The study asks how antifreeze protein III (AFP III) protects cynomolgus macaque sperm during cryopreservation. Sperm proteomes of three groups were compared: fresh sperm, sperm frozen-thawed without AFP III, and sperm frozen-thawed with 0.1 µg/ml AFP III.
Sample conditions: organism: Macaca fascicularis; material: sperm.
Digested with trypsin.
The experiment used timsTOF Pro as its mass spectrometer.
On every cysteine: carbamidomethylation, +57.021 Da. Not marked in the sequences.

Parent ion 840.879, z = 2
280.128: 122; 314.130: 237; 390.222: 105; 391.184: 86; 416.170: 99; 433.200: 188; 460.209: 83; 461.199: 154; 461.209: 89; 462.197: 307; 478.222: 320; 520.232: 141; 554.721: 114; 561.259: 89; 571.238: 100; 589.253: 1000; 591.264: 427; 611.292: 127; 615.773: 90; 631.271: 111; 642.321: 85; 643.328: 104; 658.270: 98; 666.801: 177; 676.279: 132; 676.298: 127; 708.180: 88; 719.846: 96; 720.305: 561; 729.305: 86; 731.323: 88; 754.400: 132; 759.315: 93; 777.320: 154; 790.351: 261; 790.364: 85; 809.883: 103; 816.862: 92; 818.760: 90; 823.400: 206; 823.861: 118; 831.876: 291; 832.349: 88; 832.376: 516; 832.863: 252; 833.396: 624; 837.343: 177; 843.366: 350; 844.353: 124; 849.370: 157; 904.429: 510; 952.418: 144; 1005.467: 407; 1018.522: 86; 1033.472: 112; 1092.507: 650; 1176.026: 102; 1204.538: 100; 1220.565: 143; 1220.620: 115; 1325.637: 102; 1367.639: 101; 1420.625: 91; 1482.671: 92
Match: TPDFQSTALEAEESR [0.99]
Monoisotopic mass: 1679.7639 Da
Explained intensity: 54%
Bonds covered: 12 of 14
Measured neutral mass: 1679.743 Da
Assignments: 314.130 -> b3, 391.184 -> y3, 461.199 -> b4, 520.232 -> y4, 561.259 -> a5, 571.238 -> b5-18, 589.253 -> b5, 591.264 -> y5, 658.270 -> b6-18, 676.298 -> b6, 720.305 -> y6, 759.315 -> b7-18, 777.320 -> b7, 790.364 -> y14(2+), 831.876 -> precursor-18(2+), 832.376 -> precursor-17(2+), 833.396 -> y7, 904.429 -> y8, 1005.467 -> y9, 1092.507 -> y10, 1220.565 -> y11, 1367.639 -> y12, 1482.671 -> y13